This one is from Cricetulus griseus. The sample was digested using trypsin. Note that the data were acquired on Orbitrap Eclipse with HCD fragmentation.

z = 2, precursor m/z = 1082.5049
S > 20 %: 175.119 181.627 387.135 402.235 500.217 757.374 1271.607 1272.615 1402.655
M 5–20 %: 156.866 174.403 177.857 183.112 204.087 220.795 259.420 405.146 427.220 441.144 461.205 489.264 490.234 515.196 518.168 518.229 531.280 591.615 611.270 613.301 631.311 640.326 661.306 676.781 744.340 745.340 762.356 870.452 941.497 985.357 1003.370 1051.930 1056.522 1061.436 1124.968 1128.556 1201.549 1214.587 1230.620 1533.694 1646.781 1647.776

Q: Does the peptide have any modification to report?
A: Yes. To report: deamidation on N1.

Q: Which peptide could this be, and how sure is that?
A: N(+0.98)GMTILMMGSADALPEEPSAK (confidence 0.98)

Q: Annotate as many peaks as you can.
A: 402.24 y4; 531.28 y5; 757.37 y7; 870.45 y8; 941.50 y9; 1056.52 y10; 1214.59 y12; 1271.61 y13; 1402.66 y14; 1533.69 y15; 1646.78 y16; 405.15 b4; 518.23 b5; 631.31 b6; 762.36 b7; 387.14 b4-H2O; 500.22 b5-H2O; 613.30 b6-H2O; 744.34 b7-H2O; 490.23 a5; 611.27 internal PEEPSA; 1272.62 y13 13C; 1647.78 y16 13C